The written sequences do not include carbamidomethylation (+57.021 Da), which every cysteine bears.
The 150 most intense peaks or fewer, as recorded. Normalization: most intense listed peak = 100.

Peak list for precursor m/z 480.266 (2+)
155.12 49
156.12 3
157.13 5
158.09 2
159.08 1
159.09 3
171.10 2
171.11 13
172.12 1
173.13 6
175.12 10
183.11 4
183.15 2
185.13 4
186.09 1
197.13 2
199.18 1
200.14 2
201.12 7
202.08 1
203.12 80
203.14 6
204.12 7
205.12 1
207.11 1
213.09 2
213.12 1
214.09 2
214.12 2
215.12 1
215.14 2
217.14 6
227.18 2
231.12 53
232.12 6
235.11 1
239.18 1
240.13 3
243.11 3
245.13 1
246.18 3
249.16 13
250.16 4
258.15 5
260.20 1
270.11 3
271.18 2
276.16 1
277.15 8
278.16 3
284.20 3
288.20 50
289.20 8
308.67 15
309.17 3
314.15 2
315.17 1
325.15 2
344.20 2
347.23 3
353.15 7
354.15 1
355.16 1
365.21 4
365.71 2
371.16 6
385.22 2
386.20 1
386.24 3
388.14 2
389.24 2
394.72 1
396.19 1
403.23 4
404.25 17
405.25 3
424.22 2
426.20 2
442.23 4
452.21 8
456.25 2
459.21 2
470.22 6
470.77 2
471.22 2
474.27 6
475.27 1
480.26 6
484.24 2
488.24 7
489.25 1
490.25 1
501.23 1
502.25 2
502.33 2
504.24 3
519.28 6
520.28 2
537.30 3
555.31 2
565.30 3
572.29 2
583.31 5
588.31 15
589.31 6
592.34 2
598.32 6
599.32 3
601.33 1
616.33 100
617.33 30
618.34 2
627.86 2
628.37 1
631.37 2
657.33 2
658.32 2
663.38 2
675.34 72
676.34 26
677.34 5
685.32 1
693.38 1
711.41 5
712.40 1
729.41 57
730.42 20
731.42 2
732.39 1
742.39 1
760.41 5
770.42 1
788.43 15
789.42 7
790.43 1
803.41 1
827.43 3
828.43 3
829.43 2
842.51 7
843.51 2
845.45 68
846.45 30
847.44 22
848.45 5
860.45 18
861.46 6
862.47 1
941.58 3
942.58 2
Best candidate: VMLPDGTVK
Probability: 0.99
PTMs: none; Formula: C42H74N10O13S; Theoretical neutral mass: 958.5158 Da; Bond coverage: 7 of 8; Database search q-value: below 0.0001; Taxon: Aquifex aeolicus; Precursor neutral mass: 958.517 Da; Stretches of unproven order: V8-K9
Marked peaks: y2 +VK = 246.18 | y3 +T = 347.23 | y4 +G = 404.25 | y5 +D = 519.28 | y6 +P = 616.33 | y6 2+ = 308.67 | y7 +L = 729.41 | y7 2+ = 365.21 | y8 +M = 860.45 | b2 +VM = 231.12 | b3 +L = 344.20 | y4-H2O = 386.24 | y5-NH3 = 502.25 | y6-H2O = 598.32 | a2 = 203.12 | int. GT = 159.08 | int. TV-CO = 173.13 | int. TV-H2O = 183.11 | int. TV = 201.12 | int. PD = 213.09 | int. ML-CO = 217.14 | int. GTV-H2O = 240.13 | int. ML = 245.13 | int. GTV = 258.15 | int. PDG = 270.11 | int. PDGT = 371.16 | int. PDGTV = 470.22 | a2 iso1 = 204.12 | b2 iso1 = 232.12 | y6 2+ iso1 = 309.17 | y7 2+ iso1 = 365.71 | y4 iso1 = 405.25 | y5 iso1 = 520.28 | y6-H2O iso1 = 599.32 | y6 iso1 = 617.33 | y6 iso2 = 618.34 | y7 iso1 = 730.42 | y7 iso2 = 731.42 | y8 iso1 = 861.46 | y8 iso2 = 862.47

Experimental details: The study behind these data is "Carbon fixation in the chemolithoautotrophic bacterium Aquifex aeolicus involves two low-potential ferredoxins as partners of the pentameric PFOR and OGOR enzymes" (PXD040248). Sampled organism(s): Aquifex aeolicus. Experimental condition: strain: VF5; material: cells; medium: SME mineral medium with thiosulfate under H2/CO2; time: late exponential phase; extract: total protein extract (5% SDS), S-Trap digestion. The digesting enzyme was trypsin. The measurements used Q Exactive as the mass spectrometer and HCD for fragmentation.